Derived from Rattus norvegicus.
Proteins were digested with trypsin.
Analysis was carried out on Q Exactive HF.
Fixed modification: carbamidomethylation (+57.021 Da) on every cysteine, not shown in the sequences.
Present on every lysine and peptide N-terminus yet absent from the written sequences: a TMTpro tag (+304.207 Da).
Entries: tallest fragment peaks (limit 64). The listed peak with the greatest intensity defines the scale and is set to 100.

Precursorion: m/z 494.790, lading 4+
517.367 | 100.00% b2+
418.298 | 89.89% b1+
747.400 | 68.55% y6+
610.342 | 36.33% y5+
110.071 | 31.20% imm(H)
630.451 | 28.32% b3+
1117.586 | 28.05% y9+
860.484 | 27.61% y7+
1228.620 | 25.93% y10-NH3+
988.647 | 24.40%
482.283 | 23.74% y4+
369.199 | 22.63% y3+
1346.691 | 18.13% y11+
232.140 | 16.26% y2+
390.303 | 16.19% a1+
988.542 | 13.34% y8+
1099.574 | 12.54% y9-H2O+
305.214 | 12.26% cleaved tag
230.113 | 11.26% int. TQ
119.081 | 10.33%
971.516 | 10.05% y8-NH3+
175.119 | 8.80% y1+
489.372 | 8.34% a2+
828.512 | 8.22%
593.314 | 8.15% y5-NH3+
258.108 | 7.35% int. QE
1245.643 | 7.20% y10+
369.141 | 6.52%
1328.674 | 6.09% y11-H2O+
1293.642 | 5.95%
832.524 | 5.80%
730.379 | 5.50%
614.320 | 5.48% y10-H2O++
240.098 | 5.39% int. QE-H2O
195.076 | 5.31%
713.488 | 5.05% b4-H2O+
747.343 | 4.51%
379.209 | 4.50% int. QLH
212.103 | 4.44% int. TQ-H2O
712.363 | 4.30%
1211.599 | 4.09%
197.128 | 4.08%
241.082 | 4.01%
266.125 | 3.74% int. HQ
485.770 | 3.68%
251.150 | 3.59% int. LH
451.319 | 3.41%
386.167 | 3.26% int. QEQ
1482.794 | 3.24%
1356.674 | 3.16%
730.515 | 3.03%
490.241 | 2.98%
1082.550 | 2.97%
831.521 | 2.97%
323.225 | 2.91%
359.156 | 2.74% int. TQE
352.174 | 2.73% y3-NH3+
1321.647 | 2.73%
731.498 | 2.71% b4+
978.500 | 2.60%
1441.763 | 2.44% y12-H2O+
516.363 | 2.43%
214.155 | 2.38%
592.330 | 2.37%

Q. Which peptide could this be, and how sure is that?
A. LVLTQEQLHQLHGR
Probability correct: 0.99

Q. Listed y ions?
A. y1, y2, y3, y4, y5, y6, y7, y8, y9, y10 and y11.

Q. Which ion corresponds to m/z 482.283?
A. That's y4+ at m/z 482.283, in other words the last 4 residues (LHGR), charge 1+.

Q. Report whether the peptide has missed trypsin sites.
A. None present.